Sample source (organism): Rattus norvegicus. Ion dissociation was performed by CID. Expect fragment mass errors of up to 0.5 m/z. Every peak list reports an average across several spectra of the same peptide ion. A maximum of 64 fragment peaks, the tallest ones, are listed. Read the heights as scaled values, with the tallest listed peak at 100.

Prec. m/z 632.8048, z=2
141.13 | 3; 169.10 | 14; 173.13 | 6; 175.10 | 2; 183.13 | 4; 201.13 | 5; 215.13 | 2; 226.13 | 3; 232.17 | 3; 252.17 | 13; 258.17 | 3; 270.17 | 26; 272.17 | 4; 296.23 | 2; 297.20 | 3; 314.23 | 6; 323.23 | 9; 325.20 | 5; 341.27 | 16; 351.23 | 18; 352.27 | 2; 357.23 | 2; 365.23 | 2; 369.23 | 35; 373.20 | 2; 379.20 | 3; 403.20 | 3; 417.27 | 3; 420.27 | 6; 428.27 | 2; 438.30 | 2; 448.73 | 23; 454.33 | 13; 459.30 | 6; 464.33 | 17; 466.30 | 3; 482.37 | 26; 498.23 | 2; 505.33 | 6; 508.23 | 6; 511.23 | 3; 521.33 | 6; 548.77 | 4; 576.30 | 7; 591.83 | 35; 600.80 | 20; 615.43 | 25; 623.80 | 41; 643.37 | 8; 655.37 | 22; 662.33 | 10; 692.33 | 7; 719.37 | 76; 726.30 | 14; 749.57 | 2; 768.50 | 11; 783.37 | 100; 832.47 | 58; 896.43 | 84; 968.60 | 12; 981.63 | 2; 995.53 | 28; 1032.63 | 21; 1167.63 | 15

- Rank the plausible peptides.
  PATVLGAM(ox)EM(ox)GR 0.99

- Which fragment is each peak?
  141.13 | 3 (a2); 169.10 | 14 (b2); 173.13 | 6 (n/a); 175.10 | 2 (y1); 183.13 | 4 (n/a); 201.13 | 5 (n/a); 215.13 | 2 (y2-NH3); 226.13 | 3 (n/a); 232.17 | 3 (y2); 252.17 | 13 (b3-H2O); 258.17 | 3 (n/a); 270.17 | 26 (b3); 272.17 | 4 (n/a); 296.23 | 2 (n/a); 297.20 | 3 (n/a); 314.23 | 6 (n/a); 323.23 | 9 (n/a); 325.20 | 5 (n/a); 341.27 | 16 (a4); 351.23 | 18 (b4-H2O); 352.27 | 2 (n/a); 357.23 | 2 (n/a); 365.23 | 2 (n/a); 369.23 | 35 (b4); 373.20 | 2 (n/a); 379.20 | 3 (y3); 403.20 | 3 (n/a); 417.27 | 3 (n/a); 420.27 | 6 (n/a); 428.27 | 2 (n/a); 438.30 | 2 (n/a); 448.73 | 23 (y8^2); 454.33 | 13 (a5); 459.30 | 6 (n/a); 464.33 | 17 (b5-H2O); 466.30 | 3 (n/a); 482.37 | 26 (b5); 498.23 | 2 (n/a); 505.33 | 6 (n/a); 508.23 | 6 (y4); 511.23 | 3 (n/a); 521.33 | 6 (b6-H2O); 548.77 | 4 (y10^2); 576.30 | 7 (n/a); 591.83 | 35 (n/a); 600.80 | 20 (n/a); 615.43 | 25 (n/a); 623.80 | 41 (prec-H2O^2); 643.37 | 8 (n/a); 655.37 | 22 (y5); 662.33 | 10 (n/a); 692.33 | 7 (n/a); 719.37 | 76 (n/a); 726.30 | 14 (y6); 749.57 | 2 (n/a); 768.50 | 11 (n/a); 783.37 | 100 (y7); 832.47 | 58 (n/a); 896.43 | 84 (y8); 968.60 | 12 (n/a); 981.63 | 2 (n/a); 995.53 | 28 (y9); 1032.63 | 21 (n/a); 1167.63 | 15 (y11)

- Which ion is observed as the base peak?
  The annotation at m/z 783.37 is y7, which stands for the last 7 residues (GAMEMGR), charge 1+.

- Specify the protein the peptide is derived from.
  Aldo-keto reductase family 7 member A3 (Akr7a3, P38918), residues 6 to 17.

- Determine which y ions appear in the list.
  y1, y2, y3, y4, y5, y6, y7, y8, y9, y10 and y11.